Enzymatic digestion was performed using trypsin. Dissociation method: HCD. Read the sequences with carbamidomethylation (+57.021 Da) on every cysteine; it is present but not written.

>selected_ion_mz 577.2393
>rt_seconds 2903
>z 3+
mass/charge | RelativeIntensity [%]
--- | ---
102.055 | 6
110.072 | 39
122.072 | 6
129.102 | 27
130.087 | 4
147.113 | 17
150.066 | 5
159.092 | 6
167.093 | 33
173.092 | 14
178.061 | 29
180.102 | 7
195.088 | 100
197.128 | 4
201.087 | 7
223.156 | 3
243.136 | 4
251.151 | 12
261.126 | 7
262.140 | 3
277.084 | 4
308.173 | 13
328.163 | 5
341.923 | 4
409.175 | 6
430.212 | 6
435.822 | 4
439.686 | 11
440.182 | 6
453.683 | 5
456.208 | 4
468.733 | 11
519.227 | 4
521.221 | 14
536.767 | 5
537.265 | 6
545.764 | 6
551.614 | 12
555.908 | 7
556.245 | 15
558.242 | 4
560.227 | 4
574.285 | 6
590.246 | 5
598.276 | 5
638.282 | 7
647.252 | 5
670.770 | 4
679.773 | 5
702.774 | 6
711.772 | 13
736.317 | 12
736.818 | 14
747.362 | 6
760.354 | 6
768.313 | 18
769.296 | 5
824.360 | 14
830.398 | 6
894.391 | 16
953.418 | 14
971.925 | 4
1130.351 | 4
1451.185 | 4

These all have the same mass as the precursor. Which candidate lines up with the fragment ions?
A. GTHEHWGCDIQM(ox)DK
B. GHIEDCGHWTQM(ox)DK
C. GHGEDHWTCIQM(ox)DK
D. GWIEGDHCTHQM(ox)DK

GHIEDCGHWTQM(ox)DK, choice B. Count the b and y ions that match: 3 for A, 12 for B, 6 for C and 3 for D.

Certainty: near certain, 99%
Identified fragments: imm. E (102.055); imm. H (110.072); y1-18 (129.102); y1-17 (130.087); y1 (147.113); imm. W (159.092); a2 (167.093); b2 (195.088); int. HI-28 (223.156); int. IE (243.136); int. HI (251.151); y2 (262.140); b3 (308.173); y3 (409.175); b8(2+) (453.683); y4-18 (519.227); parent-64(3+) (555.908); y5-64 (574.285); y5 (638.282); y10(2+) (647.252); y11-64(2+) (679.773); y11-18(2+) (702.774); y11(2+) (711.772); y12-64(2+) (736.317); y12-64(2+) M+1 (736.818); y12(2+) (768.313); b7 (769.296); y6 (824.360)